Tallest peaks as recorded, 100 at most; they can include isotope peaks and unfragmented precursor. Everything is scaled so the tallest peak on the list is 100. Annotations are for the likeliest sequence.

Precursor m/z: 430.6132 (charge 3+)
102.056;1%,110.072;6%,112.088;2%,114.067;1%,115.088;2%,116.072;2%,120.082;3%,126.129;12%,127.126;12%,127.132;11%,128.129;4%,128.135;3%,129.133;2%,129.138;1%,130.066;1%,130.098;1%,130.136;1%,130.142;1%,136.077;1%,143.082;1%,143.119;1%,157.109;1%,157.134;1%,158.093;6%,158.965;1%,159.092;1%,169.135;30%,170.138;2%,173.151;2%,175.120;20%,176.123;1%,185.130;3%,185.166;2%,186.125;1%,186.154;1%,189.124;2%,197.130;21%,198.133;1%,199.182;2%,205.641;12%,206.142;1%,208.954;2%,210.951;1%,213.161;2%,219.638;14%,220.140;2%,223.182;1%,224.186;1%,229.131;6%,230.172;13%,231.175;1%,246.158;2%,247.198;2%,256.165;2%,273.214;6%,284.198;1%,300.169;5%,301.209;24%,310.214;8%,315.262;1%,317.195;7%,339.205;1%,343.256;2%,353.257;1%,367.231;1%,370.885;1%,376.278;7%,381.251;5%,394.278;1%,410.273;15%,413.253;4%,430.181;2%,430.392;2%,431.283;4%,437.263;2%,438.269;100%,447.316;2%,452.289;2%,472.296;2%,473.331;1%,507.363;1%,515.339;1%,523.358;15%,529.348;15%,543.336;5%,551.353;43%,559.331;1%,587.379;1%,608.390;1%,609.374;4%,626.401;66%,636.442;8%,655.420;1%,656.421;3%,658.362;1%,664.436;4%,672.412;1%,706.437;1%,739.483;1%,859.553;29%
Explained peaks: y1 (175.120); y2 (246.158); y3 (317.195); y5 (529.348); y6 (626.401); y7 (739.483); b1 (301.209); b2 (438.269); b2^2 (219.638); b3 (551.353); b4 (664.436); b5^2 (381.251); y1-18 (157.109); y1-17 (158.093); y2-17 (229.131); y3-17 (300.169); y4-17 (413.253); y6-17 (609.374); a1 (273.214); a2 (410.273); a3 (523.358); a4 (636.442); int. AA-28 (115.088); int. AA (143.082); int. LA-28 (157.134); int. PV-28 (169.135); int. LA (185.130); int. VL-28 (185.166); int. PV (197.130); int. VL (213.161); int. LAA (256.165); int. VLA (284.198); int. IPV (310.214); int. PVLAA (452.289); Imm-H (110.072); Imm-R-17 (112.088); intact tag (230.172); reporter ion (126.129); reporter ion (127.126); reporter ion (127.132); reporter ion (128.129); reporter ion (128.135); reporter ion (129.133); reporter ion (129.138); reporter ion (130.136); reporter ion (130.142); int. PV-28 M+1 (170.138); y1 M+1 (176.123); int. PV M+1 (198.133); b2^2 M+1 (220.140); intact tag M+1 (231.175)
Ranked matches:
1. [+229.1629]-AHLIPVLAAR (50%)
2. [+229.1629]-AHLLPVLAAR (50%)
The I/L forms fit the peaks equally well.
Observed mass: 1288.818 Da

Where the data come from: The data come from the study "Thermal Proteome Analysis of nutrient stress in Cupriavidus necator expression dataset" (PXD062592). The origin of the sample is Cupriavidus necator H16. Protease: trypsin. Mass spectrometer: Q Exactive. Charge deconvolution was applied to those fragments whose charge was readable.